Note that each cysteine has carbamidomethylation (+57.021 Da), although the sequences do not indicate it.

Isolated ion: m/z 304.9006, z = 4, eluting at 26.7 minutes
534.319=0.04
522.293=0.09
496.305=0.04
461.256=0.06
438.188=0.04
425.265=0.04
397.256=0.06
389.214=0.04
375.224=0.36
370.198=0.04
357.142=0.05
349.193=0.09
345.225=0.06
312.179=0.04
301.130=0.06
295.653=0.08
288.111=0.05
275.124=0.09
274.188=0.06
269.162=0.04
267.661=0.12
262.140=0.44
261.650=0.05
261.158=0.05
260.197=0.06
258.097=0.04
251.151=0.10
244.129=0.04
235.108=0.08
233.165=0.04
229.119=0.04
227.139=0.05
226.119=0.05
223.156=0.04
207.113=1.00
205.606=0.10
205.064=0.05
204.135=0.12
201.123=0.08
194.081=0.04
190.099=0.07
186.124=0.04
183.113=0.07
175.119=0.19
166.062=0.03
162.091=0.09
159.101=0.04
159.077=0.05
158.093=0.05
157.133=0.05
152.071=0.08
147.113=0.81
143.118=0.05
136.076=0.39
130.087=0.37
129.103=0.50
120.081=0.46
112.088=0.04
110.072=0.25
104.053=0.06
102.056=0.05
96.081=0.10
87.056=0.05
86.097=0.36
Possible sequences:
1. M(ox)GSEVYHHLK 0.99
Modified residues: oxidation on M1; Formula: C53H81N15O16S; Monoisotopic mass: 1215.5706 Da; Explained intensity: 40%; Protein match: Enolase (enol-1, Q27527); Protein positions: 184-193; Species: Caenorhabditis elegans; Neutral mass: 1215.573 Da
Identified fragments:
147.11: y1
260.20: y2
397.26: y3
534.32: y4
267.66: y4^2
349.19: y5^2
205.06: b2
129.10: y1-18
130.09: y1-17
357.14: b4-64
438.19: internal YHH
86.10: immonium L/I
102.06: immonium E
104.05: immonium M
110.07: immonium H
136.08: immonium Y

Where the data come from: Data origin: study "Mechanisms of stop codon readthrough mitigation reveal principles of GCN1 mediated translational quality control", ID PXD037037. The study's record names Caenorhabditis elegans and Homo sapiens. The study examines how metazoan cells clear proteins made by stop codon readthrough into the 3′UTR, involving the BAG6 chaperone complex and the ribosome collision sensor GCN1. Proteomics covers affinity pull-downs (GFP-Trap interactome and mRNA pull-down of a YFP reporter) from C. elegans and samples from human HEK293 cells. Enzymatic digestion was performed using trypsin. Fragmentation by HCD; spectra measured on Q Exactive HF.